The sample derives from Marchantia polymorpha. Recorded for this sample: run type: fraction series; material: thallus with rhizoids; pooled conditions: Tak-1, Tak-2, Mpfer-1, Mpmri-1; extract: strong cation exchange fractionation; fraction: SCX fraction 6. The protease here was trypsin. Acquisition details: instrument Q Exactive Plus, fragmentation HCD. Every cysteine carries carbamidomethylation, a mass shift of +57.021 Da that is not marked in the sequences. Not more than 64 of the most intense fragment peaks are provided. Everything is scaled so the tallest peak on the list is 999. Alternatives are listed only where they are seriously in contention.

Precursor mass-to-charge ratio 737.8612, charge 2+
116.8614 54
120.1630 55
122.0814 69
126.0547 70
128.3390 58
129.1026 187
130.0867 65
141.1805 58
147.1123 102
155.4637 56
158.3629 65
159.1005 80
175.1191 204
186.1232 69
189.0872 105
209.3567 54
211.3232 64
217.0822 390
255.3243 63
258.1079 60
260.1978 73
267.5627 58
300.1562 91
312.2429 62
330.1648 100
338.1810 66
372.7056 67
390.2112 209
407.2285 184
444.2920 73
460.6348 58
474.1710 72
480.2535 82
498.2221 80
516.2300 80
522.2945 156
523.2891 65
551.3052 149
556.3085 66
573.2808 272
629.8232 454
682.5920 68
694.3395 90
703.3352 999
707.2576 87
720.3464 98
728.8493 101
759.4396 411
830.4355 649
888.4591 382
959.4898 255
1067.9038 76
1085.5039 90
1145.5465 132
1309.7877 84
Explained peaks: [(703.3352, "y7"), (629.8232, "y13(2+)"), (217.0822, "b2"), (888.4591, "y9"), (573.2808, "y12(2+)"), (959.4898, "y10"), (390.2112, "y4"), (175.1191, "y1"), (1145.5465, "y12"), (189.0872, "a2"), (728.8493, "precursor-18(2+)"), (330.1648, "b3"), (300.1562, "internal ELG"), (694.3395, "y14(2+)"), (1085.5039, "b11"), (480.2535, "y10(2+)"), (498.2221, "b5-18"), (516.2300, "b5"), (186.1232, "internal GK"), (258.1079, "internal GEA")]
Candidates:
1. SELGEAGKPTDSAGR (prob. 99%)
Mods: none
Formula: C59H99N19O25
Theoretical neutral mass: 1473.7059 Da
Bonds covered: 8 of 14